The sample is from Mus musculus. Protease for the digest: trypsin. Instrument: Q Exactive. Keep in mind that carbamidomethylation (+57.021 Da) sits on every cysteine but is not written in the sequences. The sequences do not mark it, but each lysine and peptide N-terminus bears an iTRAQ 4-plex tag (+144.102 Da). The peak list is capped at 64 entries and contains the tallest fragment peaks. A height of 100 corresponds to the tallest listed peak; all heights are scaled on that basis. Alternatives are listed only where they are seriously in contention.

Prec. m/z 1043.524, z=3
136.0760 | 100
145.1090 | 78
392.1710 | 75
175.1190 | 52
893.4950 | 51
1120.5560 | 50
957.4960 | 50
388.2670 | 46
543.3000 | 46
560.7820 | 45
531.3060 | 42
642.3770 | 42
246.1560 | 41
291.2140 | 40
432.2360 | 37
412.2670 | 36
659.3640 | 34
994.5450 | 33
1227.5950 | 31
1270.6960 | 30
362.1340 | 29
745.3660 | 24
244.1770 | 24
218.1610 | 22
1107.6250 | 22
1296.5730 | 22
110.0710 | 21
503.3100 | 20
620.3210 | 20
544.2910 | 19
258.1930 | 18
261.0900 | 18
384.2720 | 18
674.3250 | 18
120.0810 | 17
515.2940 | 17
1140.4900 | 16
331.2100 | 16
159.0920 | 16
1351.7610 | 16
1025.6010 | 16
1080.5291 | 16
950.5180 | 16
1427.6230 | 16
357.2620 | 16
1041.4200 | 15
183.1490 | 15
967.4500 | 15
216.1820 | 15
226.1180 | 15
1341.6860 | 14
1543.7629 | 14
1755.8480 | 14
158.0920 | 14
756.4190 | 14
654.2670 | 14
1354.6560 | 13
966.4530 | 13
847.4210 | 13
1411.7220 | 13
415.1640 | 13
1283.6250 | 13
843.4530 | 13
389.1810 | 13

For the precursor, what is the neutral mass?
In daltons, 3127.550, from (m/z − 1.00728) × 3.

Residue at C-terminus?
R, that is, arginine.

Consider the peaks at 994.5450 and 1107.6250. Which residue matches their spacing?
The match is leucine or isoleucine (L/I): gap 113.0800, residue mass 113.0841.

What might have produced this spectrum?
  GPIMVNSNYYAMEMLYITPTHIQAAR - 99%

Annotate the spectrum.
immonium H: 110.07
immonium Y: 136.08
cleaved tag: 145.11
y1-NH3+: 158.09
y1+: 175.12
y2+: 246.16
a3+: 384.27
b3+: 412.27
b5+: 642.38
b6+: 756.42
b7+: 843.45
y8+: 893.50
b8+: 957.50
y9+: 994.55
y10+: 1107.63
b9+: 1120.56
y11+: 1270.70
b10+: 1283.63
b11+: 1354.66

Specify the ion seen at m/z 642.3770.
The identity of the m/z 642.3770 peak is b5+: the first 5 residues (GPIMV), charge 1+.

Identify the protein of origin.
Carnitine O-palmitoyltransferase 1, liver isoform (Cpt1a, P97742), residues 246 to 271.

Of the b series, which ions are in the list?
b3, b5, b6, b7, b8, b9, b10 and b11.